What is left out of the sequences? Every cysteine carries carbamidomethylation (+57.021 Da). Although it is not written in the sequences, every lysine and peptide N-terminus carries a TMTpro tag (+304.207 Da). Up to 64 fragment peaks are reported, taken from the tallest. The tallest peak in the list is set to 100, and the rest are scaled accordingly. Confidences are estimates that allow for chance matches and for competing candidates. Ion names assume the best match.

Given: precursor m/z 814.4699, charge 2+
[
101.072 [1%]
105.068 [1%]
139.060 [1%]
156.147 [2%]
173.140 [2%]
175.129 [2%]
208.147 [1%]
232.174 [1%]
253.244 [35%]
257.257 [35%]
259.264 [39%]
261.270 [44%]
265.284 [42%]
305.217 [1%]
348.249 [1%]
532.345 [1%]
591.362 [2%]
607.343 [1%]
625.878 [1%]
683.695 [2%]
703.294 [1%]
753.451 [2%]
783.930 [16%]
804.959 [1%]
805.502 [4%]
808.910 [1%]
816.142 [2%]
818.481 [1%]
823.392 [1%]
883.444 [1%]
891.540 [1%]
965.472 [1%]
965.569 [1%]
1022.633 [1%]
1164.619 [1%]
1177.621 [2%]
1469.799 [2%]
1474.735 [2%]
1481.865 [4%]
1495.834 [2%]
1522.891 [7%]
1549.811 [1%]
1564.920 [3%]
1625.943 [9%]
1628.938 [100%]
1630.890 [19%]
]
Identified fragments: 965.569 y6 | 823.392 b5 | 965.472 b7 | 1177.621 b9 | 305.217 whole tag
Likeliest peptide: AEASCAALVK
Assignment confidence: 55%
Could also be: something unlisted (confidence 45%)

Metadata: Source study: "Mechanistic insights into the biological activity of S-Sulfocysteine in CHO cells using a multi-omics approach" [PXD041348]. Sample origin: Cricetulus griseus. The sample: run type: fraction series; strain: CHO-K1 GS; material: cells; extract: tryptic peptides, high pH reversed-phase fraction; fraction: fraction 3. Digest: trypsin. Acquisition instrument: timsTOF Pro.